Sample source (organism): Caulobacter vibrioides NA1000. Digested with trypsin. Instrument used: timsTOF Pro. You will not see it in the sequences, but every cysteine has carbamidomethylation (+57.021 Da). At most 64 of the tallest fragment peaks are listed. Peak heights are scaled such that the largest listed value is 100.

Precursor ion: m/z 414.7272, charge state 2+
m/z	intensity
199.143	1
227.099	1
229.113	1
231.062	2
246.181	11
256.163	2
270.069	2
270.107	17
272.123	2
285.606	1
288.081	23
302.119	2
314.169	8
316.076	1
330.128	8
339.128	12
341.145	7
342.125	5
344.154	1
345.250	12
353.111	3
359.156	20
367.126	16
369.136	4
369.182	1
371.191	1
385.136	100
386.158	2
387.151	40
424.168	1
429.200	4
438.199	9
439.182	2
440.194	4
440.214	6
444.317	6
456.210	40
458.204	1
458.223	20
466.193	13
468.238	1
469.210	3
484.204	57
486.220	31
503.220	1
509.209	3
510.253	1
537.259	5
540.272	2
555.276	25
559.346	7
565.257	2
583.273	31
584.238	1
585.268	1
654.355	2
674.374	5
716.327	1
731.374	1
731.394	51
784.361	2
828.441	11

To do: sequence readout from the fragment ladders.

For precursor m/z 414.7272 and charge 2+: neutral mass 827.440 Da.

y series from the C-terminal end, starting value H2O + H+ (19.018):
y2 246.181: +227.163 = a mass that would fit K + V
y3 345.250: +99.069 = V
y4 444.317: +99.067 = V
y5 559.346: +115.029 = D
y6 674.374: +115.028 = D
y7 731.394: +57.020 = G
Difference between MH+ and the last y ion: 97.05 = P

b series, read from the N-terminus, starting from a proton (1.007):
b(n) 270.107: +269.100 = an unassigned stretch
b(n) 385.136: +115.029 = D
b(n) 484.204: +99.068 = V
b(n) 583.273: +99.069 = V
Whole peptide (MH+, less water) minus the last b ion: 227.16 = a mass that would fit K + V

From these steps alone: PGDDVV{227.163}.

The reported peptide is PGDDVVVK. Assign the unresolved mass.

The gap of 227.163 is VK, calculated 227.163.
Its calculated mass is 827.439 Da, and the precursor gives 827.440.

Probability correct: 0.99
Peak labels:
- 199.14: int(VV)
- 231.06: int(DD)
- 246.18: y2
- 270.11: b3
- 288.08: int(GDD)
- 314.17: int(DVV)
- 330.13: int(DDV)
- 345.25: y3
- 367.13: b4-H2O
- 385.14: b4
- 387.15: int(GDDV)
- 429.20: int(DDVV)
- 444.32: y4
- 456.21: a5
- 466.19: b5-H2O
- 484.20: b5
- 555.28: a6
- 559.35: y5
- 565.26: b6-H2O
- 583.27: b6
- 674.37: y6
- 731.39: y7
- 828.44: p